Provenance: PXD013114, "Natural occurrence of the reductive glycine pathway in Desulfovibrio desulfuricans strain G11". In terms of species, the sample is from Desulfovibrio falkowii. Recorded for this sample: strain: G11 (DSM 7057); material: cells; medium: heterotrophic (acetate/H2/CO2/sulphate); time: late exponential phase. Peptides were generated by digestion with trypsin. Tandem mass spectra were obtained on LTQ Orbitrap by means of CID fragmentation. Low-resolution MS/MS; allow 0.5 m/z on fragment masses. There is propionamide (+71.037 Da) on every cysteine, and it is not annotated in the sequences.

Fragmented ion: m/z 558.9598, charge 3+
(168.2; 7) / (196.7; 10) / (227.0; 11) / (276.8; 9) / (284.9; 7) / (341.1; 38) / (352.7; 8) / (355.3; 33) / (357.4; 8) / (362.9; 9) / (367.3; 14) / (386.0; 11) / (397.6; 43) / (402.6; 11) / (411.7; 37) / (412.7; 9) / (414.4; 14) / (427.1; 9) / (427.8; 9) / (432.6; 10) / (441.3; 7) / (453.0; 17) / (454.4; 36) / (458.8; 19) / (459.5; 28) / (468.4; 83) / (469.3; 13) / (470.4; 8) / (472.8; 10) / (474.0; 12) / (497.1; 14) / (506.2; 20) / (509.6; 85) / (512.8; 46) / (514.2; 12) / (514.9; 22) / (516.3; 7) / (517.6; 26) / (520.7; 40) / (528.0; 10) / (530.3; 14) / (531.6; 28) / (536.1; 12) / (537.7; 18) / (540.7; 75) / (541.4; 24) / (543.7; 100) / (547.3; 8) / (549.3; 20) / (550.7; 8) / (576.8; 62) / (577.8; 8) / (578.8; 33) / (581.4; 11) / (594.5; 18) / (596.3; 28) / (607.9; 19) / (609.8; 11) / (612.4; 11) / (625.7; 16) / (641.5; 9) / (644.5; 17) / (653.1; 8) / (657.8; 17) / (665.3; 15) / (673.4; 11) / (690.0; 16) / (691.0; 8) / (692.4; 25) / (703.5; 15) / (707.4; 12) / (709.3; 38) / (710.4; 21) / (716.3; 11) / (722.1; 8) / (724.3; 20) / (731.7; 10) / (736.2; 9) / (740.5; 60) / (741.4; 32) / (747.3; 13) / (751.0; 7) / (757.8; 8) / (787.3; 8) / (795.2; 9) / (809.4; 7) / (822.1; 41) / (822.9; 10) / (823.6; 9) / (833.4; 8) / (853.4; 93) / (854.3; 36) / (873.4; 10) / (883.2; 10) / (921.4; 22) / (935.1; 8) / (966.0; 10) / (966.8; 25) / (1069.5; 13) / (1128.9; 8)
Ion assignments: 740.5 is y6 | 853.4 is y7 | 427.1 is y7²⁺ | 644.5 is y11²⁺ | 520.7 is y14³⁺ | 596.3 is b6 | 709.3 is b7 | 355.3 is b7²⁺ | 411.7 is b8²⁺ | 468.4 is b9²⁺ | 540.7 is y9²⁺ or b10-H2O²⁺ | 710.4 is b7 M+1 | 741.4 is y6 M+1 | 854.3 is y7 M+1
Call: DSGKHALIIYDDLSK (0.99)
Modified residues: none
Molecular formula: C74H119N19O25
Monoisotopic mass: 1673.8625 Da
Precursor error: -2.9 ppm
Bonds covered: 6 of 14
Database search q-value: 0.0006
Species: Desulfovibrio falkowii
Residues the ladder does not order: S2-K4, H5-A6, Y10-K15